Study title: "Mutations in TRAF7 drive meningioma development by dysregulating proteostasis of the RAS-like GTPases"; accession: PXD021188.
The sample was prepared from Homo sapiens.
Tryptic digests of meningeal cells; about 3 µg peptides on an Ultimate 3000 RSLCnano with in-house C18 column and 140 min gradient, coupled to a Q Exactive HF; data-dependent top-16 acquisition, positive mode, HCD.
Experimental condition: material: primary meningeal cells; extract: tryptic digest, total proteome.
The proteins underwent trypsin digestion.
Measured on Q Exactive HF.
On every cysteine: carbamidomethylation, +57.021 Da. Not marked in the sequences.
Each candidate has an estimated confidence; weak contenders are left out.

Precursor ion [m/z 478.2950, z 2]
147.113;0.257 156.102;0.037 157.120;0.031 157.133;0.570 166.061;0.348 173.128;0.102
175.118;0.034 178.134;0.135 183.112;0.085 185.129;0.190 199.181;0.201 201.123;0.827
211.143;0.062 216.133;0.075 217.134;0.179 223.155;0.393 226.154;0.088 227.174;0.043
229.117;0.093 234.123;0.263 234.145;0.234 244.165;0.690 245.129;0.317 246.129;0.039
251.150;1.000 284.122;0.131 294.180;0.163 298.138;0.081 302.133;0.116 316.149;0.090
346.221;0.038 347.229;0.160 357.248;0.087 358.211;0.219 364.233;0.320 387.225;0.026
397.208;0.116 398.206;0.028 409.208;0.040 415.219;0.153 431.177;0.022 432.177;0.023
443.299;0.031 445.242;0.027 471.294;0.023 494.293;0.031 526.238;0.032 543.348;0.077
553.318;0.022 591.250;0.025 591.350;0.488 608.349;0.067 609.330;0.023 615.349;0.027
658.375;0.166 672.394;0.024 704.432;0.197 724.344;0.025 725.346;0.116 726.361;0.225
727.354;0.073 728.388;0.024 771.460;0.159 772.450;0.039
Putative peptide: ALIDSVIPK [very likely]
PTMs: none
Molecular formula: C44H78N10O13
Theoretical neutral mass: 954.5750 Da
Precursor mass error: +0.5 ppm
Bond coverage: 6 of 8
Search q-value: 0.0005
Observed mass: 954.575 Da
Order not shown by the fragments: A1-L2, S5-V6
Annotation: 147.113 = y1; 244.165 = y2; 357.248 = y3; 543.348 = y5; 658.375 = y6; 771.460 = y7; 185.129 = b2; 226.154 = y2-H2O; 157.133 = a2; 284.122 = internal DSV-H2O; 298.138 = internal IDS-H2O; 302.133 = internal DSV; 316.149 = internal IDS; 415.219 = internal IDSV
Probable second peptide in the scan: IHIPFISK (2+), giving 234.145 = y2; 251.150 = b2; 347.229 = y3; 364.233 = b3; 591.350 = y5; 704.432 = y6